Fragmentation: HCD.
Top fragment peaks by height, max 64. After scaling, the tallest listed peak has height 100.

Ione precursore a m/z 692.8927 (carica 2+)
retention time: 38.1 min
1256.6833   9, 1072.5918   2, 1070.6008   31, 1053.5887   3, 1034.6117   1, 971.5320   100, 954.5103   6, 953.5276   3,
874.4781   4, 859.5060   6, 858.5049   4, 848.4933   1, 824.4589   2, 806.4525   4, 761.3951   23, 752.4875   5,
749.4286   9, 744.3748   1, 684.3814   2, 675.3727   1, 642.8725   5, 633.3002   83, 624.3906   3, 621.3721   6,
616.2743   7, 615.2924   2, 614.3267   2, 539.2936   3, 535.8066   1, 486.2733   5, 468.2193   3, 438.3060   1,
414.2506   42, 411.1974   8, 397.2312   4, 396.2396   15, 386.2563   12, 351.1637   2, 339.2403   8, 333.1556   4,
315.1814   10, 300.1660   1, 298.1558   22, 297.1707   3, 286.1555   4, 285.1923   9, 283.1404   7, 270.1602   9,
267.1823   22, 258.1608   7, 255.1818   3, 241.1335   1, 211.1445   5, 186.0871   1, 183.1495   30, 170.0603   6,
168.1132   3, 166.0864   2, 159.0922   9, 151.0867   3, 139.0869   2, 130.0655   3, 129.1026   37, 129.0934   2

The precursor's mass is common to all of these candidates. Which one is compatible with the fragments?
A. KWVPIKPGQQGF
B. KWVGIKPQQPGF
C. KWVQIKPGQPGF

KWVPIKPGQQGF, candidate A. A count of matched b and y ions gives 15 for A, 8 for B and 8 for C.

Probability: 99%
Ions assigned:
- y1, 166.0864
- y3, 351.1637
- y6, 633.3002
- y7, 761.3951
- y8, 874.4781
- y9, 971.5320
- y9²⁺, 486.2733
- y10, 1070.6008
- y10²⁺, 535.8066
- y11, 1256.6833
- b2, 315.1814
- b3, 414.2506
- b5, 624.3906
- b6, 752.4875
- b9, 1034.6117
- y3-H2O, 333.1556
- y6-NH3, 616.2743
- y7-NH3, 744.3748
- y9-NH3, 954.5103
- b2-H2O, 297.1707
- b2-NH3, 298.1558
- b3-H2O, 396.2396
- a3, 386.2563
- precursor-NH3²⁺, 684.3814
- int(PI-CO), 183.1495
- int(GQ), 186.0871
- int(PI), 211.1445
- int(WV-CO), 258.1608
- int(PGQ), 283.1404
- int(WV), 286.1555
- int(PIK), 339.2403
- int(PGQQ), 411.1974
- int(VPIK), 438.3060
- int(PGQQG), 468.2193
- int(PIKPGQ), 621.3721
- Imm-W, 159.0922